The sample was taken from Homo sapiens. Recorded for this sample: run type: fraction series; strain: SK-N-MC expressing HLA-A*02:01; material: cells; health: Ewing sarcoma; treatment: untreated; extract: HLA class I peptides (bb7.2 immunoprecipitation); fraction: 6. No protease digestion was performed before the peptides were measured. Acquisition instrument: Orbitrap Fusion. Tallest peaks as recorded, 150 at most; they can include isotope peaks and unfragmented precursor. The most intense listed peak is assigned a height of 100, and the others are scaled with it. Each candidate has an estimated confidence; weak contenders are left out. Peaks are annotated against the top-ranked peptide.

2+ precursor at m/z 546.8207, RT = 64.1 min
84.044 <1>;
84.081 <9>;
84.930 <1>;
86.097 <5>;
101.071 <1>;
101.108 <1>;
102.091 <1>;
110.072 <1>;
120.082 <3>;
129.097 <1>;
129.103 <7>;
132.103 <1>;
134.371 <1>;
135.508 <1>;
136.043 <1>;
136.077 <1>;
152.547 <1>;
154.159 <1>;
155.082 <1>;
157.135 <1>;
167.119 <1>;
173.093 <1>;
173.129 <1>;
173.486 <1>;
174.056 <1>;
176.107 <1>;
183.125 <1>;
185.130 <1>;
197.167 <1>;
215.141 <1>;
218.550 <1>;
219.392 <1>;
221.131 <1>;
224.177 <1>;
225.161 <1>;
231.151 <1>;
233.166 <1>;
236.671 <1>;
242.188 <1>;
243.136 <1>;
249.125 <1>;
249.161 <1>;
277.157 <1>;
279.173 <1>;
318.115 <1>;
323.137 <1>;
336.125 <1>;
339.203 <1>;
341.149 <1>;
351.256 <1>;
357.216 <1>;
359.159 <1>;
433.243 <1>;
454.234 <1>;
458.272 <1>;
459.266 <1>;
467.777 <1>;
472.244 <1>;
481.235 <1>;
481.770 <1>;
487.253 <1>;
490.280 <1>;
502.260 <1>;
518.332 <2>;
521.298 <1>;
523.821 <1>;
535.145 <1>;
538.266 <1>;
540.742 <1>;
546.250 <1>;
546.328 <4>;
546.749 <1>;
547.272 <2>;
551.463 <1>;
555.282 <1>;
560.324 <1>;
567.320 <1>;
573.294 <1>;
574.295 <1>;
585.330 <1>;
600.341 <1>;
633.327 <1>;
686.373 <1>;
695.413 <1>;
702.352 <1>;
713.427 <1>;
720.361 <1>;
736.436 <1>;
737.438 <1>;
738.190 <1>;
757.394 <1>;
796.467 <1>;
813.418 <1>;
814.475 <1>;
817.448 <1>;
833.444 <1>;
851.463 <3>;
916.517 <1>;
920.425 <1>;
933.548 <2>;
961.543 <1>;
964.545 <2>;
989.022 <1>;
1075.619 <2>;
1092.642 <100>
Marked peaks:
- 132.103: y1 +L
- 279.173: y2 +F
- 851.463: y7
- 964.545: y8 +I
- 242.188: b2 +KI
- 600.341: b5 +TQE
- 713.427: b6 +L
- 357.216: b6++
- 814.475: b7 +T
- 961.543: b8 +F
- 833.444: y7-H2O
- 224.177: b2-H2O
- 225.161: b2-NH3
- 695.413: b6-H2O
- 796.467: b7-H2O
- 101.108: a1
- 84.044: immonium E-H2O
- 84.081: immonium K-NH3
- 86.097: immonium L/I
- 101.071: immonium Q
- 120.082: immonium F
Possible peptides:
#1 KITQELTFL (0.90)
Explained intensity: 17%; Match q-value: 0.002; Protein match: FAST kinase domain-containing protein 1, mitochondrial (FASTKD1, Q53R41); Residues: 380-388; Taxon: Homo sapiens; Measured neutral mass: 1091.627 Da; Residues the ladder does not order: T3-E5